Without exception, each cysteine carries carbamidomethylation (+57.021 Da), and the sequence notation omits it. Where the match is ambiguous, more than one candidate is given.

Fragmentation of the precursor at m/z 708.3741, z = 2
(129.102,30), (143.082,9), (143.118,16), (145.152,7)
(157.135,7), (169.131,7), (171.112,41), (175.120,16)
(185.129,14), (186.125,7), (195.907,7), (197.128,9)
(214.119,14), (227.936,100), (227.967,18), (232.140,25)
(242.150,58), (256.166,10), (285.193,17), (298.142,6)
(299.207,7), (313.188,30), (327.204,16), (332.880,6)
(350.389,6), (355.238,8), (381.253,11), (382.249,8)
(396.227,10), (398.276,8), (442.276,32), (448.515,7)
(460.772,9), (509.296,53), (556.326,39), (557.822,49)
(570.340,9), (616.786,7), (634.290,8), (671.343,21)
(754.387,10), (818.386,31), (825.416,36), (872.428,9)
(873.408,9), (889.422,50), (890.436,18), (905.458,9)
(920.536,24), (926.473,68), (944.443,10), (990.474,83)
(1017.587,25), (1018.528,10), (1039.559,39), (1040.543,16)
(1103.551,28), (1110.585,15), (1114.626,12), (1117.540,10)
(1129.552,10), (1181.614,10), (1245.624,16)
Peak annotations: y1 = 175.120; y2 = 232.140; y4 = 442.276; y5 = 556.326; y6 = 671.343; y7 = 818.386; y8 = 889.422; y9 = 990.474; y10 = 1103.551; y12 = 1245.624; b2 = 171.112; b3 = 242.150; b4 = 313.188; y7-CH4SO = 754.387; y8-CH4SO = 825.416; y9-CH4SO = 926.473; y10-CH4SO = 1039.559; y11-CH4SO = 1110.585; a2 = 143.118; a4 = 285.193; int. AAA = 214.119; int. AAL = 256.166; int. AAAL = 327.204
Rank 1: VAAALTAM(ox)DNPLGR (almost certain, 99%)
Precursor error: +6.9 ppm
Matched intensity: 54%
Cleavages seen: 11 of 13
Order taken from the database: V1-A2, P11-L12

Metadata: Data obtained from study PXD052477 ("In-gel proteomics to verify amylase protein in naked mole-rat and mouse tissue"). Species in the dataset: Mus musculus and Heterocephalus glaber. Enzymatic digestion was performed using trypsin. Data were collected with HCD fragmentation on Orbitrap Exploris 480.